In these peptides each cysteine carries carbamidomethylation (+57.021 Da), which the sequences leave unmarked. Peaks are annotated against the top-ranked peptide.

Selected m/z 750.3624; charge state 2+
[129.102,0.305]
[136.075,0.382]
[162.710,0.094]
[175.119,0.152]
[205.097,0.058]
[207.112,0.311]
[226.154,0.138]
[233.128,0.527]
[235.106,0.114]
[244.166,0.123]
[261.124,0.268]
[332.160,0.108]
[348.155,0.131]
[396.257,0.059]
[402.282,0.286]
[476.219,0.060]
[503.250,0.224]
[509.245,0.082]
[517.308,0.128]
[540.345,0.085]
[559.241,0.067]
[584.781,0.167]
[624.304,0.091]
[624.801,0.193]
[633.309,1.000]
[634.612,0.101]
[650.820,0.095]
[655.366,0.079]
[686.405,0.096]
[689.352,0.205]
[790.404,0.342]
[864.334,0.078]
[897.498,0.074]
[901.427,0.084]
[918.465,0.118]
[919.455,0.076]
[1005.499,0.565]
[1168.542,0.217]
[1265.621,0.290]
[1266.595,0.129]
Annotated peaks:
175.119 y1 +R
402.282 y3 +KV
517.308 y4 +D
689.352 y6 +GD
790.404 y7 +T
918.465 y8 +Q
1005.499 y9 +S
503.250 y9(2+)
584.781 y10(2+) +Y
1265.621 y11 +P
633.309 y11(2+)
235.106 b2 +AY
332.160 b3 +P
901.427 y8-17
624.304 y11-18(2+)
624.801 y11-17(2+)
207.112 a2
233.128 internal-YP-28
261.124 internal-YP
348.155 internal-PYS
136.075 imm(Y)
Call: AYPYSQTGDDKVR, 0.99
Elemental formula: C65H98N18O23
Calculated mass: 1498.7052 Da
Precursor error: +3.3 ppm
Backbone bonds with an ion: 9 of 12
Protein match: CCAAT/enhancer-binding protein zeta (CEBPZ, Q03701)
Residues: 493-505
Order not fixed by the main ion series: A1-Y2, G8-D9, K11-V12

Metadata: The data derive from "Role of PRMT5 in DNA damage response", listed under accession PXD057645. The sample was sourced from Homo sapiens. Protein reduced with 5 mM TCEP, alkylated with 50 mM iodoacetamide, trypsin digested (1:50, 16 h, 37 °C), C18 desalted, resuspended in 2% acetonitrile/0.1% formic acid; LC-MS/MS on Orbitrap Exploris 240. Experimental condition: treatment: untreated. The digestion used trypsin. The measurements used Orbitrap Exploris 240 as the mass spectrometer and HCD for fragmentation.